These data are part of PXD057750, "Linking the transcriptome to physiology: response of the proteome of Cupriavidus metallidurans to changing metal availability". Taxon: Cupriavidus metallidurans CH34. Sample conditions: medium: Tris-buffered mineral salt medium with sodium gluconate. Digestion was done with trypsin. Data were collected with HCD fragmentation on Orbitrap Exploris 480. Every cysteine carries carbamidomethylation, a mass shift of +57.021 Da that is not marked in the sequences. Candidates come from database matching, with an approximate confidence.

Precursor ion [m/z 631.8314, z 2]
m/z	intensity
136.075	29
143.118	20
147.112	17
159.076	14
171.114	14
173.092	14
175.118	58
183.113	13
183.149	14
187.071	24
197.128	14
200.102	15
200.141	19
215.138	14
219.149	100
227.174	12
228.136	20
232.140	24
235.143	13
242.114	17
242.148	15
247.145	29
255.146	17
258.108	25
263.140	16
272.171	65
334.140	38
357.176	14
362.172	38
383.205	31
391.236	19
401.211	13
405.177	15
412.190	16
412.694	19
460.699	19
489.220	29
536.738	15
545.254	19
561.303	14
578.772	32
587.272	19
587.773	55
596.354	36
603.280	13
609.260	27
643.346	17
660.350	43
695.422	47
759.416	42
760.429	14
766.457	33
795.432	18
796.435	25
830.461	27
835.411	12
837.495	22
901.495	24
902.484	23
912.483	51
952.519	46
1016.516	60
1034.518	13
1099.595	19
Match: VFDAAVAM(+15.99)GPLR
Conf.: 98%
Precursor mass error: -0.5 ppm | Matched intensity: 43% | Bond coverage: 6 of 11 | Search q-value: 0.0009 | Protein match: Short-chain dehydrogenase/reductase SDR (hadH, Q1LCW2) | Location: 70-81
Fragment matches: 175.12 is y_1 | 219.15 is a_2 | 247.15 is b_2 | 258.11 is internal DAA | 334.14 is internal FDA | 357.18 is internal DAAV | 362.17 is b_3 | 405.18 is internal FDAA | 596.35 is y_6-CH4SO | 660.35 is y_6 | 695.42 is y_7-CH4SO | 759.42 is y_7 | 766.46 is y_8-CH4SO | 830.46 is y_8 | 837.50 is y_9-CH4SO | 901.50 is y_9 | 952.52 is y_10-CH4SO | 1016.52 is y_10 | 1099.60 is y_11-CH4SO